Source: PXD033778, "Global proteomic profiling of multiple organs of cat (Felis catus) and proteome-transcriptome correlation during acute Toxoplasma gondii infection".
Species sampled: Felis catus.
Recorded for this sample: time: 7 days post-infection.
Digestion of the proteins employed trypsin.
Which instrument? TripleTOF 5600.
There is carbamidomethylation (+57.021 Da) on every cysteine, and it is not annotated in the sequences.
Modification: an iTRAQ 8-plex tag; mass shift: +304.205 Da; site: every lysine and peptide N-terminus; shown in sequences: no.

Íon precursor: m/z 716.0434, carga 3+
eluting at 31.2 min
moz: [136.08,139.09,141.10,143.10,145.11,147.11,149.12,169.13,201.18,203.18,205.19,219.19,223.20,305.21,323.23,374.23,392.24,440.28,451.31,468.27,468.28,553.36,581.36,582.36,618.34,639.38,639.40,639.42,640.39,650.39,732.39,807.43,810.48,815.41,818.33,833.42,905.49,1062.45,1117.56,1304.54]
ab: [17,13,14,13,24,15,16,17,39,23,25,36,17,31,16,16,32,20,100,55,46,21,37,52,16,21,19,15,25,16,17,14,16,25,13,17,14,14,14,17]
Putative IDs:
- SPENTPVSGYDIMK (99%)
Modifications: only the fixed ones; Precursor mass error: -7.1 ppm; Matched intensity: 32%; Bonds covered: 8 of 13; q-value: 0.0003; Protein: PH domain-containing protein (MPRIP, A0ABI7YER9); Position in protein: 2313-2326; Organism: Felis catus; Neutral mass: 2145.108 Da; Residues the ladder does not order: P2-E3, P6-V7, S8-Y10, D11-I12
Peaks accounted for:
m/z 451.31: y1
m/z 582.36: y2
m/z 810.48: y4
m/z 1117.56: y7
m/z 392.24: b1
m/z 618.34: b3
m/z 732.39: b4
m/z 833.42: b5
m/z 815.41: b5-18
m/z 136.08: imm Y